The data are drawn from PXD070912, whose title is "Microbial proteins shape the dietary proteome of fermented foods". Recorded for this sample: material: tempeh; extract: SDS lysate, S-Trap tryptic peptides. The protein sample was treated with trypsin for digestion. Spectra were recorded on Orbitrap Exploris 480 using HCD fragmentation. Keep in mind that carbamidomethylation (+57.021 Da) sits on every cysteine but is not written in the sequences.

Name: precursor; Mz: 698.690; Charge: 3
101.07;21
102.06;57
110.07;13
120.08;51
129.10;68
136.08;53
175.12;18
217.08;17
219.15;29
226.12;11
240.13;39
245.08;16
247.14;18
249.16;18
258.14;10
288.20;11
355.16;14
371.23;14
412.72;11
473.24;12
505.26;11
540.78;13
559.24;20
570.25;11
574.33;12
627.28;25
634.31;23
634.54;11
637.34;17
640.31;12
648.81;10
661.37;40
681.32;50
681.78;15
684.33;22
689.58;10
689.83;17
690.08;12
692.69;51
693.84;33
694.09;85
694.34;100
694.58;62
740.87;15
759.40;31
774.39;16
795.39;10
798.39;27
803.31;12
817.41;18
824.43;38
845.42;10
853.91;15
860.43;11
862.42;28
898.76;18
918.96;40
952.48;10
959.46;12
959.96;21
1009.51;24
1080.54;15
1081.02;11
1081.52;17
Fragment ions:
y1: 175.12
y5: 574.33
y6: 661.37
y7: 824.43
y7^2: 412.72
y8: 952.48
y9: 1009.51
y9^2: 505.26
y10: 1080.54
y10^2: 540.78
y12^2: 648.81
y13^2: 684.33
y14^2: 740.87
y15^2: 798.39
y16^2: 862.42
y17^2: 918.96
b2: 258.14
b3: 371.23
y16-NH3^2: 853.91
b2-H2O: 240.13
a1: 102.06
p-H2O^3: 692.69
imm Q: 101.07
imm Y: 136.08
Proposed sequence: EKLQDIASEAGQYSAEKAR 99%
PTMs: none
Monoisotopic mass: 2093.0389 Da
Share of listed intensity explained: 38%
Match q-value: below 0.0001